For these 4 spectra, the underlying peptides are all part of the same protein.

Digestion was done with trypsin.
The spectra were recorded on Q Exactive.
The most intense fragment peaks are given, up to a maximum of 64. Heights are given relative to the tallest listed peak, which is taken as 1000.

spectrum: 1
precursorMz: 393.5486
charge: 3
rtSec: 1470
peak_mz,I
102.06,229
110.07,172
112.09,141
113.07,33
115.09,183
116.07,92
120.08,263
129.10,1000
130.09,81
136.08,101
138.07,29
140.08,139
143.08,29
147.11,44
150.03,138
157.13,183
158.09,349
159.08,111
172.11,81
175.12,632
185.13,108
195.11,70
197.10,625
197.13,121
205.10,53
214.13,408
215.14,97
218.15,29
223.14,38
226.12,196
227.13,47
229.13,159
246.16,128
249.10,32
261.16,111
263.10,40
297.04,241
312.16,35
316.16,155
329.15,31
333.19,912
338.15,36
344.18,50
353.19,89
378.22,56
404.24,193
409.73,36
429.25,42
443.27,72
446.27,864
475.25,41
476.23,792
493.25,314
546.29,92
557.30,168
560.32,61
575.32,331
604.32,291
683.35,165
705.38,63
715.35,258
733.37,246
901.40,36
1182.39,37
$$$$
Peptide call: GRFDKELSAR, 99%
Fragment ions:
- 102.06: imm E
- 112.09: imm R-NH3
- 120.08: imm F
- 158.09: y1-NH3
- 159.08: internal SA
- 175.12: y1
- 197.10: b2-NH3
- 214.13: b2
- 229.13: y2-NH3
- 246.16: y2
- 263.10: internal FD
- 316.16: y3-NH3
- 333.19: y3
- 344.18: b3-NH3
- 429.25: y4-NH3
- 446.27: y4
- 476.23: b4
- 557.30: y5-H2O
- 575.32: y5
- 604.32: b5
- 715.35: b6-H2O
- 733.37: b6

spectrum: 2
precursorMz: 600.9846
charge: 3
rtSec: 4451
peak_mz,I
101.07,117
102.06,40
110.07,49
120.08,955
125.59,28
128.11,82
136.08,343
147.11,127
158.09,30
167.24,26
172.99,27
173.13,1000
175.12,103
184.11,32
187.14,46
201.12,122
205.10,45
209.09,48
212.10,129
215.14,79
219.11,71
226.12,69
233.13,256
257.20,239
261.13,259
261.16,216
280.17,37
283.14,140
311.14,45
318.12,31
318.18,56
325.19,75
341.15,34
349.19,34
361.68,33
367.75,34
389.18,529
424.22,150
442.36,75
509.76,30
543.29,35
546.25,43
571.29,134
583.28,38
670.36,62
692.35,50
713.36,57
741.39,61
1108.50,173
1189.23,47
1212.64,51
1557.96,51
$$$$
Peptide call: SIPYQPNIFAVFYNK, 99%
Fragment ions:
- 101.07: imm Q
- 120.08: imm F
- 136.08: imm Y
- 147.11: y1
- 173.13: a2
- 184.11: internal PN-CO
- 201.12: b2
- 212.10: internal PN
- 219.11: internal FA
- 226.12: internal QP
- 261.16: y2
- 280.17: b3-H2O
- 283.14: internal FY-CO
- 311.14: internal FY
- 318.18: internal FAV
- 325.19: internal PNI
- 389.18: internal PYQ
- 424.22: y3
- 543.29: internal PNIFA
- 571.29: y4
- 670.36: y5
- 713.36: internal PYQPNI
- 741.39: y6
- 1212.64: y10

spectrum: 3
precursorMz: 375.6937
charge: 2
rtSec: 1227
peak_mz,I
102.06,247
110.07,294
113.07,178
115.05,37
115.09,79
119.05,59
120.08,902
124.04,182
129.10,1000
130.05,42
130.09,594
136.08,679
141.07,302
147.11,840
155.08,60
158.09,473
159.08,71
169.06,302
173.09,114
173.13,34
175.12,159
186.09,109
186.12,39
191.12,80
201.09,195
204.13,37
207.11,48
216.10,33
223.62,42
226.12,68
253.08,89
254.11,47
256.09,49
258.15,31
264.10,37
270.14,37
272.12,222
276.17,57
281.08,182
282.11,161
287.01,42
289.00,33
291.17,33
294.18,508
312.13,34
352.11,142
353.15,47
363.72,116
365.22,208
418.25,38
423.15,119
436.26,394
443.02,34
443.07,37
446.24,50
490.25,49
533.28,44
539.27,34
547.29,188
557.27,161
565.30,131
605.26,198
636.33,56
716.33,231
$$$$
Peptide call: NAEAAFK, 99%
Fragment ions:
- 102.06: imm E
- 120.08: imm F
- 129.10: y1-H2O
- 130.09: y1-NH3
- 147.11: y1
- 158.09: a2
- 169.06: b2-NH3
- 173.09: internal AE-CO
- 186.09: b2
- 201.09: internal AE
- 254.11: internal AEA-H2O
- 272.12: internal AEA
- 276.17: y2-H2O
- 294.18: y2
- 365.22: y3
- 436.26: y4
- 547.29: y5-H2O
- 565.30: y5
- 636.33: y6

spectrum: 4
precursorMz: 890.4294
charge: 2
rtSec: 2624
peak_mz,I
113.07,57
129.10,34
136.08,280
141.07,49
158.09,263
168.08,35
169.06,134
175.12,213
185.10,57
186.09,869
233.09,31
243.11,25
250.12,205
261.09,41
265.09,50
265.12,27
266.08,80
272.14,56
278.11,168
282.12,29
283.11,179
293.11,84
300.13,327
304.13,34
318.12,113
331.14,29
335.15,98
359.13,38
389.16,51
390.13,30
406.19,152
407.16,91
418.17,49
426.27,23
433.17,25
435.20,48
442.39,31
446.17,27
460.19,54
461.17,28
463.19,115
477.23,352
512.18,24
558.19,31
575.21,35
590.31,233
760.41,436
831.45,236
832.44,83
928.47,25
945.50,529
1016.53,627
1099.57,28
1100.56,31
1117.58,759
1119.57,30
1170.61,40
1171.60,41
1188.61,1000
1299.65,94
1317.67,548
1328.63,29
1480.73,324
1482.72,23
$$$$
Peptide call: NANYEATANAGLIAAC[Carbamidomethyl]R, 99%
Fragment ions:
- 136.08: imm Y
- 158.09: a2
- 168.08: b2-H2O
- 169.06: b2-NH3
- 175.12: y1
- 186.09: b2
- 243.11: internal NAG
- 250.12: internal NY-CO
- 265.12: internal YE-CO
- 272.14: a3
- 278.11: internal NY
- 282.12: b3-H2O
- 283.11: b3-NH3
- 293.11: internal YE
- 300.13: b3
- 318.12: y2-NH3
- 335.15: y2
- 389.16: y3-NH3
- 406.19: y3
- 407.16: internal NYE
- 435.20: a4
- 446.17: b4-NH3
- 460.19: y4-NH3
- 463.19: b4
- 477.23: y4
- 575.21: b5-NH3
- 590.31: y5
- 760.41: y7
- 831.45: y8
- 928.47: y9-NH3
- 945.50: y9
- 1016.53: y10
- 1099.57: y11-H2O
- 1100.56: y11-NH3
- 1117.58: y11
- 1170.61: y12-H2O
- 1171.60: y12-NH3
- 1188.61: y12
- 1299.65: y13-H2O
- 1317.67: y13
- 1480.73: y14

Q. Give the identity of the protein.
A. ABC transporter, solute-binding protein (FUT82_03720, A0A0B7H298, Treponema phagedenis).

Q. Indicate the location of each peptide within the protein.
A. NANYEATANAGLIAACR (118-134), SIPYQPNIFAVFYNK (143-157), NAEAAFK (322-328), GRFDKELSAR (336-345).

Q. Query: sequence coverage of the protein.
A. covered=49; length=418 residues; coverage=12%